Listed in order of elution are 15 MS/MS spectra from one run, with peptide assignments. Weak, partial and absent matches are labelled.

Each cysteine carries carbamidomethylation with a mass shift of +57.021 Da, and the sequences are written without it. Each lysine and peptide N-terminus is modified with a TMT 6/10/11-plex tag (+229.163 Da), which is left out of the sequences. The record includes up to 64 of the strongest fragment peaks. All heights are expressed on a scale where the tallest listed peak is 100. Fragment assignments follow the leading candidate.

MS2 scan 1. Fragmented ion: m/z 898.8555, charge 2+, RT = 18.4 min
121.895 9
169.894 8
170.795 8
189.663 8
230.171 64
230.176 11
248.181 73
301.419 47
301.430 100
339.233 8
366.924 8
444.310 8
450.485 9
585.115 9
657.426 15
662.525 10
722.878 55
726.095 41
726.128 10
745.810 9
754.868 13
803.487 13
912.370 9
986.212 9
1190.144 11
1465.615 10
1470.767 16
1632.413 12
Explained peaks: no assignments
Suggested sequence: unknown
Precursor neutral mass: 1795.696 Da

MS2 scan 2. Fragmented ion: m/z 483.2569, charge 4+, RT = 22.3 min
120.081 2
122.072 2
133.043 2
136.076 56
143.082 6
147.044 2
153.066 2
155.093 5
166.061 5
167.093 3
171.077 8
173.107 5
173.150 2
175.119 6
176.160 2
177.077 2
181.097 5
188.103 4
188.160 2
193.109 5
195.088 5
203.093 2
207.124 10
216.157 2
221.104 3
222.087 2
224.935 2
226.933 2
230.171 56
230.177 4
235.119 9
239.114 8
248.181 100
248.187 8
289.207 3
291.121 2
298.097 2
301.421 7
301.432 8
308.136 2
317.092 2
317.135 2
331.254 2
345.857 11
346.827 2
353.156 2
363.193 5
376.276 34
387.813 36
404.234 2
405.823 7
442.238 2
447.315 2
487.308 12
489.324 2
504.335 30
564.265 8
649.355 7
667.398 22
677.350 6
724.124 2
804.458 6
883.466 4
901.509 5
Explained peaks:
imm. C(cam)	133.04
imm. Y	136.08
whole tag	230.17
y1	376.28
y2-NH3	487.31
y2	504.34
y3	667.40
y4	804.46
y5	901.51
Suggested sequence: NTHCSSLPHYQK, 0.85
PTMs: only the fixed ones | From protein: Matrin-3 (Matr3, Q8K310) | Position in protein: 817-828 | Precursor neutral mass: 1928.998 Da

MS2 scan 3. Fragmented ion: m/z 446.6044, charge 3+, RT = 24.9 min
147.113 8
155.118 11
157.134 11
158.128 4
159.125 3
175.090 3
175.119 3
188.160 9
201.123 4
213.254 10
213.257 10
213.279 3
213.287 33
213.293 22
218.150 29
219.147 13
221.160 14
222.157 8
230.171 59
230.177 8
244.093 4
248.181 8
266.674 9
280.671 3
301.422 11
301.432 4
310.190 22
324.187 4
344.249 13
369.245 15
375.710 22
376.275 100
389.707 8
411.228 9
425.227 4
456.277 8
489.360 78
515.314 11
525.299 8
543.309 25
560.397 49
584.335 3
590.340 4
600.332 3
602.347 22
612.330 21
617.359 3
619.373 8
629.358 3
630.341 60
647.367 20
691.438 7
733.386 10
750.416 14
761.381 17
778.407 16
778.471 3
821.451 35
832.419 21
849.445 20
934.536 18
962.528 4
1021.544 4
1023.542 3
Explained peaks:
whole tag	230.17
b3^2	280.67
b4^2	324.19
y1	376.28
b5^2	389.71
b6^2	425.23
b2-NH3	456.28
y2	489.36
b3-NH3	543.31
y3	560.40
a4	619.37
b4-H2O	629.36
b4-NH3	630.34
b4	647.37
y4	691.44
a5	750.42
b5-NH3	761.38
b5	778.41
y5	778.47
a6	821.45
b6-NH3	832.42
b6	849.45
a7	934.54
b7	962.53
Suggested sequence: RSSSMALK, 0.99
PTMs: only the fixed ones | From protein: Prickle-like protein 2 (Prickle2, Q80Y24) | Position in protein: 451-458 | Precursor neutral mass: 1336.791 Da

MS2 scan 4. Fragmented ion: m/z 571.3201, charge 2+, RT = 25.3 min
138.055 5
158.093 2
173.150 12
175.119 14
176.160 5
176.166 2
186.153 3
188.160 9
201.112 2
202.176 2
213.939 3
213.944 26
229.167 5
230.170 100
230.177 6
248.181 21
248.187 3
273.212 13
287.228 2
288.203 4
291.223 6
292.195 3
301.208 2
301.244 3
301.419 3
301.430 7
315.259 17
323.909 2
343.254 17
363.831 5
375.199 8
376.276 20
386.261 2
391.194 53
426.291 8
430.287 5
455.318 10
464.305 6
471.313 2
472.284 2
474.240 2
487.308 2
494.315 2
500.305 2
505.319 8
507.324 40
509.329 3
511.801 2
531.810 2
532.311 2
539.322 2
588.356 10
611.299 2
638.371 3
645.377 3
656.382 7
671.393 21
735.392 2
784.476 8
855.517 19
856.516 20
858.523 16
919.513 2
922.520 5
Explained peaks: no assignments
Suggested sequence: no reliable match
Precursor neutral mass: 1140.626 Da

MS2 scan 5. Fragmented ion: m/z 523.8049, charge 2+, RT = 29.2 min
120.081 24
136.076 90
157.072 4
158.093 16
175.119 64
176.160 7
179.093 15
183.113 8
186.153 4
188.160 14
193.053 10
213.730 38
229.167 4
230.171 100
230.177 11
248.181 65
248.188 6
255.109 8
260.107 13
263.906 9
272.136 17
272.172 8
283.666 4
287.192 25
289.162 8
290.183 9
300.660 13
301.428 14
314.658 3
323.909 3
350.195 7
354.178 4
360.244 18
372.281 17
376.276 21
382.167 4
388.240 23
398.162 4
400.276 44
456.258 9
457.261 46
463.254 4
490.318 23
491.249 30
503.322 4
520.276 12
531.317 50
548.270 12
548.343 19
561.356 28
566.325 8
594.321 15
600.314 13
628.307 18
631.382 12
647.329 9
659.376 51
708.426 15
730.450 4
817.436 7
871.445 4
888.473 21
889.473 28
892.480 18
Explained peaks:
y1-NH3	158.09
y1	175.12
whole tag	230.17
y2-NH3	272.14
b1	287.19
y2	289.16
a2	372.28
b2	400.28
a3	503.32
b3	531.32
a4	631.38
y5	647.33
b4	659.38
Suggested sequence: GLMQVNR, 0.80
Precursor neutral mass: 1045.595 Da

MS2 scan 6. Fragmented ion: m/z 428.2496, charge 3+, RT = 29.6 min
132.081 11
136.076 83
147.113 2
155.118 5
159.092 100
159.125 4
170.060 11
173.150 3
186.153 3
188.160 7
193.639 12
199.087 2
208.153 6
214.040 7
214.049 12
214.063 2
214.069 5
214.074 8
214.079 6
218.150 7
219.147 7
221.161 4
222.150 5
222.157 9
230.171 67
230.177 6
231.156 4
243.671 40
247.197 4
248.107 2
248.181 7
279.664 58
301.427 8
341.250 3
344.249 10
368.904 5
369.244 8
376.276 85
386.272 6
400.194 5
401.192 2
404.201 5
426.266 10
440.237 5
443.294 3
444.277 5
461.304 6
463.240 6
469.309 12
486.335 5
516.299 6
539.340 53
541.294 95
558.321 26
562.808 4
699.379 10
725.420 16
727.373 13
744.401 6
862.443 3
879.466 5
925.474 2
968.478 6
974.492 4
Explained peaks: no assignments
Suggested sequence: none found
Precursor neutral mass: 1281.727 Da

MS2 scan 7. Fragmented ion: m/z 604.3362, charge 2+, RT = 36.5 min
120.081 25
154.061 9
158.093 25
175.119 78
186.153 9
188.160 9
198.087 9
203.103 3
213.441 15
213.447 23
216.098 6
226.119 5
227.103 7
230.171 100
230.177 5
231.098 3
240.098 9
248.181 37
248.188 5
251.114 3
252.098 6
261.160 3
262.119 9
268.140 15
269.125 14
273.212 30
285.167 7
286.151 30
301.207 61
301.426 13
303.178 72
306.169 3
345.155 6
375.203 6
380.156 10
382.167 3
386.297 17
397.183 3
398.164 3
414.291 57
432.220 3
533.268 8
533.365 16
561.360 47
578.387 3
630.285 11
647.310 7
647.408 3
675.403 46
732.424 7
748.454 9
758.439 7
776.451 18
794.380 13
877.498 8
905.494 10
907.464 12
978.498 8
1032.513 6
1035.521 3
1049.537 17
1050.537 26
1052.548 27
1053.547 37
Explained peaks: no assignments
Suggested sequence: not identified
Precursor neutral mass: 1206.658 Da

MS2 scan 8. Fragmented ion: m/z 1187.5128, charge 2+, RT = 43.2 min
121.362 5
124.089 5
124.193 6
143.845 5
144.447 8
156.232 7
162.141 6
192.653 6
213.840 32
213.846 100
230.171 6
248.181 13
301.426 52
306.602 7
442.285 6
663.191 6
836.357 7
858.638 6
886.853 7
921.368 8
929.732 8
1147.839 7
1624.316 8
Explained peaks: no assignments
Suggested sequence: unidentified
Precursor neutral mass: 2373.011 Da

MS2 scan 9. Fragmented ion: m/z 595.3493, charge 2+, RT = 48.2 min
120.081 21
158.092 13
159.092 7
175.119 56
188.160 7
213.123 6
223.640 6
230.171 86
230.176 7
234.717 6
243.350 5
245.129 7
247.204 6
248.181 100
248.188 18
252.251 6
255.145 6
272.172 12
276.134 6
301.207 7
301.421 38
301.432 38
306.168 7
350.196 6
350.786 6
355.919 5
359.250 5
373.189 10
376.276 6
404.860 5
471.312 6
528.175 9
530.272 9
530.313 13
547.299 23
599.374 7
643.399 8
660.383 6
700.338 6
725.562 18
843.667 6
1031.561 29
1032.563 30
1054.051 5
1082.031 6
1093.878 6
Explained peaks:
y1-NH3	158.09
y1	175.12
whole tag	230.17
b1	301.21
y4-NH3	530.27
b3	530.31
y4	547.30
b4	643.40
y5	660.38
Suggested sequence: AQTLTRDR, 0.60
Precursor neutral mass: 1188.684 Da

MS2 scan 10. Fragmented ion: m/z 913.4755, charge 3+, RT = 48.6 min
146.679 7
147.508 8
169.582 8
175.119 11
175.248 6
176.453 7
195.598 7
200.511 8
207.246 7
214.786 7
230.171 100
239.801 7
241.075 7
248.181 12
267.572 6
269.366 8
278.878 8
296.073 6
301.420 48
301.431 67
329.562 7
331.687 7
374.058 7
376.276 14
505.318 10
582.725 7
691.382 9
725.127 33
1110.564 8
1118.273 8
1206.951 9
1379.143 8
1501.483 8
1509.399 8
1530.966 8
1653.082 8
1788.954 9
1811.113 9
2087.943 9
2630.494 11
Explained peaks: no assignments
Suggested sequence: unidentified
Precursor neutral mass: 2737.405 Da

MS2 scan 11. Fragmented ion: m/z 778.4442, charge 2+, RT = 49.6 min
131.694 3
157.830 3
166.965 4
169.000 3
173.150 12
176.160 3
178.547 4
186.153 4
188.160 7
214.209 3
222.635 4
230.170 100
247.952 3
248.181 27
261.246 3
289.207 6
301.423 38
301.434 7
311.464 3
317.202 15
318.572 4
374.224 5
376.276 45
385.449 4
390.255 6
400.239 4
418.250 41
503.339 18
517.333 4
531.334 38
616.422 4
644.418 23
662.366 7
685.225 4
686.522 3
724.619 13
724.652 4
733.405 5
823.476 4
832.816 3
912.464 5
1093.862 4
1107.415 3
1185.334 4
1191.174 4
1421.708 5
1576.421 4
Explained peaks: no assignments
Suggested sequence: none found
Precursor neutral mass: 1554.874 Da

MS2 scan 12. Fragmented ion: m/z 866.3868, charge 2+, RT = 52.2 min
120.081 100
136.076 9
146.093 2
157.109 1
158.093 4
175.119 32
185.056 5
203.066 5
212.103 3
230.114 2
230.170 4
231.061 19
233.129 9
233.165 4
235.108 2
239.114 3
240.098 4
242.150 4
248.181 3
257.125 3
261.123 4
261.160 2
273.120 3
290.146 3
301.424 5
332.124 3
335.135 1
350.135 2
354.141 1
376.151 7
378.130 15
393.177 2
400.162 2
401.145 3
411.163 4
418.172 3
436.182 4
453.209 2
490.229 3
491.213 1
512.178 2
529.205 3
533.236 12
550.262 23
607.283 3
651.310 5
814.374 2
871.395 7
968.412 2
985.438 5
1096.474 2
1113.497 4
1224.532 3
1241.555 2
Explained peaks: no assignments
Suggested sequence: none found
Precursor neutral mass: 1730.759 Da

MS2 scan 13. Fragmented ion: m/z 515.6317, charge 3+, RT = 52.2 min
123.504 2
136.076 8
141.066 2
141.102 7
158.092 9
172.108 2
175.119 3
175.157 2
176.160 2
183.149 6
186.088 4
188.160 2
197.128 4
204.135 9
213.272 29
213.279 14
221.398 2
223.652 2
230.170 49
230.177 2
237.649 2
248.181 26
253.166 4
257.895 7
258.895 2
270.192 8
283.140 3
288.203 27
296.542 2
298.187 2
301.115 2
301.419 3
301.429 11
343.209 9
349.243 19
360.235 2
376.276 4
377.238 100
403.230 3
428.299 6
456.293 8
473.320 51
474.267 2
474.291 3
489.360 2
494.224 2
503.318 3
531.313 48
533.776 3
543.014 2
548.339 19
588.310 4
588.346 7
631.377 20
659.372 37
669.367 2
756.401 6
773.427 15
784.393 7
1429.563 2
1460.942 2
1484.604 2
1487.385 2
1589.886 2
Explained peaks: no assignments
Suggested sequence: no peptide assigned
Precursor neutral mass: 1543.873 Da

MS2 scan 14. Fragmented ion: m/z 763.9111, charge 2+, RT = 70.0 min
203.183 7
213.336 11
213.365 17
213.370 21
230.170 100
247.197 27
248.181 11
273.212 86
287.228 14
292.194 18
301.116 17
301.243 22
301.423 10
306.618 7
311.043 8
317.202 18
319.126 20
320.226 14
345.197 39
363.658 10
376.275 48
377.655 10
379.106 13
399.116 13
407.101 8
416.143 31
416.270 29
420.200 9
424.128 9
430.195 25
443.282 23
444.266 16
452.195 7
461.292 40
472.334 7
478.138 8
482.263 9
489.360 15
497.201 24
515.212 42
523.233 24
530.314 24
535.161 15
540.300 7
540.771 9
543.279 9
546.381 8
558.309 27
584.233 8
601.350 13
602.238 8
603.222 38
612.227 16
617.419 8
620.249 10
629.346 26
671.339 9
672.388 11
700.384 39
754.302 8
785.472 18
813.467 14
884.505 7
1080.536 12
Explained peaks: no assignments
Suggested sequence: no confident match
Precursor neutral mass: 1525.808 Da

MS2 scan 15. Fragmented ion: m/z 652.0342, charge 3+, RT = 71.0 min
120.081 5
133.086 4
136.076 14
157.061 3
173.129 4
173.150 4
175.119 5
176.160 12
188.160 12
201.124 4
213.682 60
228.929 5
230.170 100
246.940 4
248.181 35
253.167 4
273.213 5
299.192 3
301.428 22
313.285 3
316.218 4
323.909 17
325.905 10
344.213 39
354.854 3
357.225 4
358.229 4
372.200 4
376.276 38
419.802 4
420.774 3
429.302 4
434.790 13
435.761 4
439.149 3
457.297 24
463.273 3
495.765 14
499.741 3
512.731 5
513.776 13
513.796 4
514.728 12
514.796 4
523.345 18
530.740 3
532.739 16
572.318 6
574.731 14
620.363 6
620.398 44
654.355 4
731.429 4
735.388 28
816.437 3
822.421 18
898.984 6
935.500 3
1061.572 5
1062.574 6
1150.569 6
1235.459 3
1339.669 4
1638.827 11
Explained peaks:
imm. F	120.08
imm. Y	136.08
whole tag	230.17
a1	316.22
b1	344.21
int. SIR	357.23
y1	376.28
a2	429.30
b2	457.30
y2	523.35
b3	620.36
y3	620.40
y4-H2O	731.43
b4	735.39
b5	822.42
b6	935.50
Suggested sequence: NLYDSIRNEPFK, 0.99
PTMs: only the fixed ones | From protein: Cytohesin-2 (Cyth2, P63034) | Position in protein: 233-244 | Precursor neutral mass: 1953.081 Da

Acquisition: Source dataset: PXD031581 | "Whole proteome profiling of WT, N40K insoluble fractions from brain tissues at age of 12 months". The sample material stems from Mus musculus. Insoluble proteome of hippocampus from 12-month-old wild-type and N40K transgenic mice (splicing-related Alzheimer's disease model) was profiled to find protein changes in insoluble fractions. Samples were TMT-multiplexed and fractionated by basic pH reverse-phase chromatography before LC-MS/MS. Conditions of this sample: run type: fraction series; material: hippocampus; time: 12 months of age; extract: RIPA-insoluble fraction (8 M urea, 2% SDS); tmt mix: wild type and N40K transgenic; fraction: 15. For digestion, trypsin was used. For these measurements the instrument was Q Exactive HF and fragmentation was done by HCD.